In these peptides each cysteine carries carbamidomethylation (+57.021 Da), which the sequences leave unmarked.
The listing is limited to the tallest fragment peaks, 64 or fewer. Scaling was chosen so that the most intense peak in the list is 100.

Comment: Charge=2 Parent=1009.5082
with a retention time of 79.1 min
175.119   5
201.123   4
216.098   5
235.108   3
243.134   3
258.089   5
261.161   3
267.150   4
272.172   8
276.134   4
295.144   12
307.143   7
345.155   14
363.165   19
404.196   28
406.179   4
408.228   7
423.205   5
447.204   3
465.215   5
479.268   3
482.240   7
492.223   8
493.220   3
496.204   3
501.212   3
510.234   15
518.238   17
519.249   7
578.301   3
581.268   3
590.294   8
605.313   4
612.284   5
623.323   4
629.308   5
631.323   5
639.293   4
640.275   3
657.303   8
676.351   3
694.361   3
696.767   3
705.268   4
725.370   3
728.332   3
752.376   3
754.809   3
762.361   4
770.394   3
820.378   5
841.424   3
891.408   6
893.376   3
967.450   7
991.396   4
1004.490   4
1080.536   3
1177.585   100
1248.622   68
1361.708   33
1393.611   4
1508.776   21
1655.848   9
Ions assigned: 175.119 y1 +R, 590.294 y5, 820.378 y7 +TE, 967.450 y8 +F, 1080.536 y9 +L, 1177.585 y10 +P, 1248.622 y11 +A, 1361.708 y12 +I, 1508.776 y13 +F, 1655.848 y14 +F, 235.108 b2 +FS, 363.165 b3 +Q, 510.234 b4 +F, 657.303 b5 +F, 770.394 b6 +I, 841.424 b7 +A, 345.155 b3-18, 492.223 b4-18, 639.293 b5-18, 640.275 b5-17, 752.376 b6-18, 482.240 a4, 629.308 a5, 216.098 SQ internal, 261.161 FI internal, 267.150 FF-28 internal, 276.134 QF internal, 295.144 FF internal, 408.228 FFI internal, 423.205 QFF internal, 479.268 FFIA internal
Sequence: FSQFFIAPLFTENATER, 99%
Mods: none; Cleavages seen: 11 of 16; From protein: Insulin-degrading enzyme (PSYICH_LOCUS4806, A0A9P0CLR2); Location: 171-187; Organism: Psylliodes chrysocephalus; Neutral mass: 2017.002 Da; Stretches of unproven order: F1-S2, T11-E12, N13-E16

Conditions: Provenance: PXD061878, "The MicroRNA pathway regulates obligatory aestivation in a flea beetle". Organism of origin: Psylliodes chrysocephalus. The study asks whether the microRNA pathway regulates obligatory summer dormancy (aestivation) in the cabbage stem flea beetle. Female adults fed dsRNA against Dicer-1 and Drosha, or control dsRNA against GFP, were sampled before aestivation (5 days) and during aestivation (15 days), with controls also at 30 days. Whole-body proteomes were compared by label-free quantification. Sample conditions: material: whole body, adult females (pool of 4). Proteolysis was carried out with trypsin. Acquired on Q Exactive with HCD.